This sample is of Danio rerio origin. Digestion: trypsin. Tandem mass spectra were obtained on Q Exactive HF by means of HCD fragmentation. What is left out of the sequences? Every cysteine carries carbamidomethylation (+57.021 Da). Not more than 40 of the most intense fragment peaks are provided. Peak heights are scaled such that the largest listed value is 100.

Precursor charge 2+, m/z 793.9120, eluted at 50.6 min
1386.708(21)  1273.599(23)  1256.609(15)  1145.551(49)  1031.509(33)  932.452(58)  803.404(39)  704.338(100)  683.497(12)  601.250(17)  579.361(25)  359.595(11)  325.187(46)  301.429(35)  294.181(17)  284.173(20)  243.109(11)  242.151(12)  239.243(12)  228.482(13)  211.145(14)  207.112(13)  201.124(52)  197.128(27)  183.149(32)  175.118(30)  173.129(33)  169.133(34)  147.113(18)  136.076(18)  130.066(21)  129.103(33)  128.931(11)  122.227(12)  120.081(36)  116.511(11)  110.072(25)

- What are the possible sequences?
  TVIQNVEVPYGPDR - high

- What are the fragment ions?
  136.076 imm Y | 169.133 int VP-CO | 173.129 a2+ | 175.118 y1+ | 197.128 int VP | 201.124 b2+ | 242.151 int IQ | 243.109 int QN | 704.338 y6+ | 803.404 y7+ | 932.452 y8+ | 1031.509 y9+ | 1145.551 y10+ | 1256.609 y11-NH3+ | 1273.599 y11+ | 1386.708 y12+

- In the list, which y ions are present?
  y1, y6, y7, y8, y9, y10, y11 and y12.